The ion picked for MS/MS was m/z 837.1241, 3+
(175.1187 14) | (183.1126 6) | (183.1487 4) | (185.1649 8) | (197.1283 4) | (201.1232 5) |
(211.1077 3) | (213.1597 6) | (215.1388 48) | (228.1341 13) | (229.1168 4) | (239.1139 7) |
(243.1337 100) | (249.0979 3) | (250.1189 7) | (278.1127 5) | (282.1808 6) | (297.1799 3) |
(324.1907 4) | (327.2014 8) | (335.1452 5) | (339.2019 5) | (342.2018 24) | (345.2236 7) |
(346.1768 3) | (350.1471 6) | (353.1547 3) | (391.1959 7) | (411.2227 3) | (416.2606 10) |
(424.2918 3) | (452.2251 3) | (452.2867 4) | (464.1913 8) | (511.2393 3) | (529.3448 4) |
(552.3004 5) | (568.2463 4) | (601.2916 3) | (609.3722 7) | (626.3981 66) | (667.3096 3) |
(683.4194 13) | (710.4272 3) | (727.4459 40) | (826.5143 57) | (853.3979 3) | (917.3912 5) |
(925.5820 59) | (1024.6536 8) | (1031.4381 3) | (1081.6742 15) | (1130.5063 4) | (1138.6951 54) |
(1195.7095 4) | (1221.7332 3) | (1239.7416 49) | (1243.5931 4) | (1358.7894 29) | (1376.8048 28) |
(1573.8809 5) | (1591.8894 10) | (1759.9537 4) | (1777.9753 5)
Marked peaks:
175.1187,y1 +R
345.2236,y3 +GI
416.2606,y4 +A
529.3448,y5 +L
626.3981,y6 +P
727.4459,y7 +T
826.5143,y8 +V
925.5820,y9 +V
1024.6536,y10 +V
1081.6742,y11 +G
1138.6951,y12 +G
1239.7416,y13 +T
1376.8048,y14 +H
1591.8894,y16 +SQ
1777.9753,y17 +W
243.1337,b2 +IE
342.2018,b3 +V
609.3722,y6-NH3
1221.7332,y13-H2O
1358.7894,y14-H2O
1573.8809,y16-H2O
1759.9537,y17-H2O
324.1907,b3-H2O
552.3004,b5-NH3
215.1388,a2
183.1126,int(VT-H2O)
185.1649,int(VL-CO)
201.1232,int(VT)
211.1077,int(EV-H2O)
213.1597,int(VL)
228.1341,int(LN)
229.1168,int(EV)
239.1139,int(HT)
250.1189,int(NY-CO)
278.1127,int(NY)
282.1808,int(PLA)
327.2014,int(VLN)
335.1452,int(SQH-H2O)
339.2019,int(PLAG)
350.1471,int(YW)
353.1547,int(SQH)
391.1959,int(LNY)
452.2867,int(PLAGI)
464.1913,int(NYW)
Possible sequences:
* IEVLNYWSQHTGGVVVTPLAGIR, probability 0.99
Modifications: none
Formula: C115H181N31O32
Error: +0.6 ppm
Intensity explained: 91%
Cleavages seen: 17 of 22
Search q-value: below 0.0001
Protein: Transcription-repair-coupling factor (mfd, A0A0B6A6E9)
Taxon: Priestia megaterium
Order not shown by the fragments: I1-E2, L4-Y6, S8-Q9, G21-I22

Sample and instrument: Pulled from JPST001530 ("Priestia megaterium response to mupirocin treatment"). The sample originates from Priestia megaterium NBRC 15308 = ATCC 14581. Sample details: strain: NBRC 15308 (ATCC 14581). Protease used: trypsin. The mass spectrometer used for acquisition was Q Exactive.